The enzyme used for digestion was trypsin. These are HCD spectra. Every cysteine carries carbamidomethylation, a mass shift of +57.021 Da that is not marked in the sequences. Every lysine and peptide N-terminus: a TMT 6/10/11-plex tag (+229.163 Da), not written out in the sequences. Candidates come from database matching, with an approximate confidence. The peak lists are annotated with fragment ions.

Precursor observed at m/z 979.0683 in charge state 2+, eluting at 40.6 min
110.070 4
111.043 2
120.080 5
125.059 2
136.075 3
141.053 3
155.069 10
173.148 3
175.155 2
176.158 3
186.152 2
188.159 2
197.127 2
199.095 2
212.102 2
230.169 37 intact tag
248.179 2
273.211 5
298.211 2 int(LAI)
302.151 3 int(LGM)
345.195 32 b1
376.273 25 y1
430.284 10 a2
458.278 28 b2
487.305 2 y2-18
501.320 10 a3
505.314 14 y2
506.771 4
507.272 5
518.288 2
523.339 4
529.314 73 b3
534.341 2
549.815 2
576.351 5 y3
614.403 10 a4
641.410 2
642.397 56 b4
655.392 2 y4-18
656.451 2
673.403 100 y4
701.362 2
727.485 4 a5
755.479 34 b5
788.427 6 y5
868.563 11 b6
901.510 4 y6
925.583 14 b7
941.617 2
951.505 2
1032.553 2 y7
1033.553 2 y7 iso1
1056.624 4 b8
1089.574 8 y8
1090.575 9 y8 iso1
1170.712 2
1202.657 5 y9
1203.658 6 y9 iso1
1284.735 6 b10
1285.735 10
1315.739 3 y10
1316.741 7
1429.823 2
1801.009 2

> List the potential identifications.
DLAILLGMLDPAEK (prob. 99%)

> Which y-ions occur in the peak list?
y1, y2, y3, y4, y5, y6, y7, y8, y9 and y10.